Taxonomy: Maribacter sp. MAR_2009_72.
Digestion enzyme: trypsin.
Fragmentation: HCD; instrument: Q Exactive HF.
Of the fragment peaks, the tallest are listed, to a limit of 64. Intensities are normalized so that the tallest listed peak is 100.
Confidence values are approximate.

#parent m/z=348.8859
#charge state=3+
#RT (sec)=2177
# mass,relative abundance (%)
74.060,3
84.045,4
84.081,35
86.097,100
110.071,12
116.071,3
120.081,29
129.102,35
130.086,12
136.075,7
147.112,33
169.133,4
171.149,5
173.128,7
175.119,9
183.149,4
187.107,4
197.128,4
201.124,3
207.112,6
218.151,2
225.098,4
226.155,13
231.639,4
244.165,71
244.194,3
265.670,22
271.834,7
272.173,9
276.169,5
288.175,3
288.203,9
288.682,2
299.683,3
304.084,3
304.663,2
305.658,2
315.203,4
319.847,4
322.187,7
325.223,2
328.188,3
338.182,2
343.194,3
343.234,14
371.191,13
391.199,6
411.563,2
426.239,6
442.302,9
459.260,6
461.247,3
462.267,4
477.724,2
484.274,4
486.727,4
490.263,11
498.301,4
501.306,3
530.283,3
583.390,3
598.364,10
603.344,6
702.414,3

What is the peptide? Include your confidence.
  FKDVLVVPK (secure, 99%)

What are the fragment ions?
imm L/I (86.097), y2 (244.165), imm K-17 (84.081), y1-18 (129.102), y1 (147.112), imm F (120.081), y3 (343.234), y2-18 (226.155), y1-17 (130.086), b4 (490.263), y4 (442.302), b5 (603.344), b3 (391.199), b2 (276.169), internal-VP (197.128), internal-VP-28 (169.133), a4 (462.267), internal-DVL (328.188), b6 (702.414), y1^2+ (74.060), b6-17^2+ (343.194), y3-18 (325.223)

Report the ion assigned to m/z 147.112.
m/z 147.112: y1, the last residue (K), charge 1+.

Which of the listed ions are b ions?
b2, b3, b4, b5 and b6.

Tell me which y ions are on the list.
y1, y2, y3 and y4.